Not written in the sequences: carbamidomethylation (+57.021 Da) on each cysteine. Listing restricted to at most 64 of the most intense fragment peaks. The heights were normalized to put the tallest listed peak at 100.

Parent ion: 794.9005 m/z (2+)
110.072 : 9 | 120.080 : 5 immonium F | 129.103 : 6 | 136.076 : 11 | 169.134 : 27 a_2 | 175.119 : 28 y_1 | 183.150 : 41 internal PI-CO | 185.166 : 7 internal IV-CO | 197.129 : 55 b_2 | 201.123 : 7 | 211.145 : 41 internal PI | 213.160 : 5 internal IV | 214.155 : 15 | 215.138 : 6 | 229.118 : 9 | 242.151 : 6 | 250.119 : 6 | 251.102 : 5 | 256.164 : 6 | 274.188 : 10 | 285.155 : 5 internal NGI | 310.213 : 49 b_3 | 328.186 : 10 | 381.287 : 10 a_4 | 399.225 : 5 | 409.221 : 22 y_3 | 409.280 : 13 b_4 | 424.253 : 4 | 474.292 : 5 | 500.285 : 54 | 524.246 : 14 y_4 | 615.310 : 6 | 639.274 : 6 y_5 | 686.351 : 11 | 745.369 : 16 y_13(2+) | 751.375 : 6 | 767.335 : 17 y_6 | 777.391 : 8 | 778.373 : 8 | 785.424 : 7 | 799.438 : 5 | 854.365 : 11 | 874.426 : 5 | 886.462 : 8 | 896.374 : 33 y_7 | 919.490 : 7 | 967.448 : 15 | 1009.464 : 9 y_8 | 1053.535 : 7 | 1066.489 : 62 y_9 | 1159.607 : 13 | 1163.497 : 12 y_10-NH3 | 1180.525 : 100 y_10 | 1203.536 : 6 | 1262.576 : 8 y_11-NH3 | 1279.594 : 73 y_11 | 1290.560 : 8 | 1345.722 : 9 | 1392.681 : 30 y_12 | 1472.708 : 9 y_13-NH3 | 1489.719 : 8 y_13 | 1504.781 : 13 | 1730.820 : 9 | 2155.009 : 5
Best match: VPIVNGIEQDDFSR
Assignment confidence: 99%
Modified residues: none; Molecular formula: C69H109N19O24; Calculated mass: 1587.7893 Da; Bonds covered: 12 of 13; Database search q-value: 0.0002; Protein match: Cytoskeletal protein RodZ (SRIMR7_10455, A0ABY3YX31); Residues: 40-53; Organism: Streptomyces rimosus; Neutral mass: 1587.786 Da; Residues the ladder does not order: F12-S13

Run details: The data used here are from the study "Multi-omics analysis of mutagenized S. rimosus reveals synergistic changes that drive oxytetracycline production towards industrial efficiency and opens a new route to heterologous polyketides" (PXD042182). The sample analysed here came from Streptomyces rimosus subsp. rimosus. The sample: material: cells. Enzyme used for proteolysis: trypsin. The mass spectrometer was Q Exactive HF. Fragments with a clear isotope pattern were recalculated as singly charged ions.